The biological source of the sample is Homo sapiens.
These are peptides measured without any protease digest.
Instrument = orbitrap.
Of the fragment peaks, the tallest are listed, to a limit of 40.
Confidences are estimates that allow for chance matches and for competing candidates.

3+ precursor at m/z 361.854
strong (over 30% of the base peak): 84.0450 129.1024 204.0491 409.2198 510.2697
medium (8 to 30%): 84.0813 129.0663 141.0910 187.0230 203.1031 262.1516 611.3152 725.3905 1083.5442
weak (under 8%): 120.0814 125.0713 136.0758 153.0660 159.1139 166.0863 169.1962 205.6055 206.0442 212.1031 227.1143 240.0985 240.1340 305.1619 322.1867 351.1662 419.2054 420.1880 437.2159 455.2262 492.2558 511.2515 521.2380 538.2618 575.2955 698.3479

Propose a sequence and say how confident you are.
- EQKSTTSRF, probability 99%

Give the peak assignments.
  166.0863 y1
  322.1867 y2
  409.2198 y3
  510.2697 y4
  611.3152 y5
  698.3479 y6
  305.1619 y2-NH3
  492.2558 y4-H2O
  240.0985 b2-H2O
  455.2262 b4-H2O
  1083.5442 precursor
  84.0450 immonium E-H2O
  84.0813 immonium K-NH3
  120.0814 immonium F

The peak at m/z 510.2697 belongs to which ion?
The peak at m/z 510.2697 belongs to y4, i.e. the last 4 residues (TSRF), charge 1+.

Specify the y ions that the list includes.
y1, y2, y3, y4, y5 and y6.

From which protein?
Protein FAM204A (FAM204A, Q9H8W3), residues 89 to 97.